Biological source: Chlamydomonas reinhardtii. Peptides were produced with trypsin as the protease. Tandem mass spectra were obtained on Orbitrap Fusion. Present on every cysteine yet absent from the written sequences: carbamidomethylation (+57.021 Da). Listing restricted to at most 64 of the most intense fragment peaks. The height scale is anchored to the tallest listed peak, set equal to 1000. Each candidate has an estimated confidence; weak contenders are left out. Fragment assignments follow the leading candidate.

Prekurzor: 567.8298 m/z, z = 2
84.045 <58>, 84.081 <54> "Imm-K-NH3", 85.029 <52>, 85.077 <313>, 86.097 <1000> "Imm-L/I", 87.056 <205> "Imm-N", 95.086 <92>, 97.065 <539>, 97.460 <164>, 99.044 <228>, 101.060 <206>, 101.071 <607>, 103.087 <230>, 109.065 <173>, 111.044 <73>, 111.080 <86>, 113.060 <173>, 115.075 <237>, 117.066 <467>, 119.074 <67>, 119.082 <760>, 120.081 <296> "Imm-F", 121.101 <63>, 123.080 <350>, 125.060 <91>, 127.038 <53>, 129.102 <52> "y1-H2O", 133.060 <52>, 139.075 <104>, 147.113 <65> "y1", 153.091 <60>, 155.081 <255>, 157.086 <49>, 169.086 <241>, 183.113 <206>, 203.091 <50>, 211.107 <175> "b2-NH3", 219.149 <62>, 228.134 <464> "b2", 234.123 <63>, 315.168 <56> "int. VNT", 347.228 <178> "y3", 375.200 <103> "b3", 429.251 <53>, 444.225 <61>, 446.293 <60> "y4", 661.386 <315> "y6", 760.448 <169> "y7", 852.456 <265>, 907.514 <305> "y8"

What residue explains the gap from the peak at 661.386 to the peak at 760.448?
Observed difference: 99.062. Matching residue: valine (V). Residue mass: 99.068.

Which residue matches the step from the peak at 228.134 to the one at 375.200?
They sit 147.066 apart, and that matches phenylalanine (F) (residue mass 147.068).

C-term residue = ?
K = lysine.

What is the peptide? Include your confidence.
LNFVNTVLSK
Chance of being right: 99%

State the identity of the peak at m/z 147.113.
The identity of the m/z 147.113 peak is y1: the last residue (K), charge 1+.

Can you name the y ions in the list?
y1, y3, y4, y6, y7 and y8.

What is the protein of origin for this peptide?
glutamate--tRNA ligase (CHLRE_11g467547v5, A8JF35), residues 468 to 477.